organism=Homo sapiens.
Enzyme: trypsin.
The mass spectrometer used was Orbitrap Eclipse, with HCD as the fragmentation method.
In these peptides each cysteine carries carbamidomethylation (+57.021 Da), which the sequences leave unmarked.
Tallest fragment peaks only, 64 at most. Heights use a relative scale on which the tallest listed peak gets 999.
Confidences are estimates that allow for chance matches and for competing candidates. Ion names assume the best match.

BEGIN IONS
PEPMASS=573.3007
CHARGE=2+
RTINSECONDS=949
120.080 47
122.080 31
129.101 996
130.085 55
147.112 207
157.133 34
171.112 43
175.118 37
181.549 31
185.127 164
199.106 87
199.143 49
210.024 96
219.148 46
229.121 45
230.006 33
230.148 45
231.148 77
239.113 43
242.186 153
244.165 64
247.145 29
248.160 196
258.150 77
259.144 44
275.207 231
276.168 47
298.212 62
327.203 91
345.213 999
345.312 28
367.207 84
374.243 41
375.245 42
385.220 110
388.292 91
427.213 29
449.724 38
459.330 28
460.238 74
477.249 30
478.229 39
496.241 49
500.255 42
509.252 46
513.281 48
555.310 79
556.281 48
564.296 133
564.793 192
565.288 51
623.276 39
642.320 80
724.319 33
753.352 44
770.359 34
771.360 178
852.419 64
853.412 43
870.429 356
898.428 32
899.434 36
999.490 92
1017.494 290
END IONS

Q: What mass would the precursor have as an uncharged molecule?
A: A neutral mass of 1144.587 Da follows from (m/z − 1.00728) × 2.

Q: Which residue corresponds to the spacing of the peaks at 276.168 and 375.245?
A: Measured gap 99.077 versus residue mass 99.068: a match to valine (V).

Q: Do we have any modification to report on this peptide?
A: Negative.

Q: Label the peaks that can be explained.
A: 147.112 is y1; 248.160 is y2; 385.220 is y3; 513.281 is y4; 642.320 is y5; 771.360 is y6; 870.429 is y7; 1017.494 is y8; 509.252 is y8^2; 276.168 is b2; 375.245 is b3; 898.428 is b7; 449.724 is b7^2; 999.490 is b8; 500.255 is b8^2; 129.101 is y1-H2O; 130.085 is y1-NH3; 230.148 is y2-H2O; 367.207 is y3-H2O; 753.352 is y6-H2O; 852.419 is y7-H2O; 853.412 is y7-NH3; 427.213 is y7-NH3^2; 259.144 is b2-NH3; 564.296 is parent-H2O^2; 564.793 is parent-NH3^2; 120.080 is imm F; 899.434 is b7+i

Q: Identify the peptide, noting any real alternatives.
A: KFVEEQHTK (99%)

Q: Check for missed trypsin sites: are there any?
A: 1 altogether: after K1.

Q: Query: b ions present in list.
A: b2, b3, b7 and b8.

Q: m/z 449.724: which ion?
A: The m/z 449.724 peak is b7^2, meaning the first 7 residues (KFVEEQH), charge 2+.